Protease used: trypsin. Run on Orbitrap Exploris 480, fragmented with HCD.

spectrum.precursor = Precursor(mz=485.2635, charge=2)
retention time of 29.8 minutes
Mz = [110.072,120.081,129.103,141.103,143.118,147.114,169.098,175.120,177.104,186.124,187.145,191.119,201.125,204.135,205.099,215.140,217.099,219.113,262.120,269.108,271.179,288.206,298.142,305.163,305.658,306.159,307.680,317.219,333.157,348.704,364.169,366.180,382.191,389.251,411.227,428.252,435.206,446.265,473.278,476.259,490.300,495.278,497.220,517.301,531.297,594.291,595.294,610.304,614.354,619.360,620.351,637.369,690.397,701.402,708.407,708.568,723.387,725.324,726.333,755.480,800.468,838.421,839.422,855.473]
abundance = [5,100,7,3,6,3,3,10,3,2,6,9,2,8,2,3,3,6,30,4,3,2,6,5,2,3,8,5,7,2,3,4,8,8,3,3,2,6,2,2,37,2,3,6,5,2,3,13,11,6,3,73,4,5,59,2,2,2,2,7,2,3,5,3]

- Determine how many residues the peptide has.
  Residues: 9.

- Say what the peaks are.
  * 120.081 = imm(F)
* 637.369 = y5
* 708.407 = y6
* 490.300 = y4
* 262.120 = b3
* 175.120 = y1
* 191.119 = int(FA-CO)
* 389.251 = y3
* 333.157 = b4
* 219.113 = int(FA)
* 619.360 = y5-H2O
* 187.145 = int(TL-CO)
* 305.163 = a4
* 366.180 = int(FAF)
* 690.397 = y6-H2O
* 855.473 = y7
* 215.140 = int(TL)
* 177.104 = int(GF-CO)
* 271.179 = y2-NH3
* 476.259 = p-H2O++
* 288.206 = y2
* 473.278 = y4-NH3
* 205.099 = int(GF)

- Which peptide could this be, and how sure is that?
  GGFAFTTLR
Probability: 99%

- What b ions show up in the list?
  b3 and b4.

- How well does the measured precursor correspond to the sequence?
  Calculated m/z: 485.2613; error: +4.6 ppm.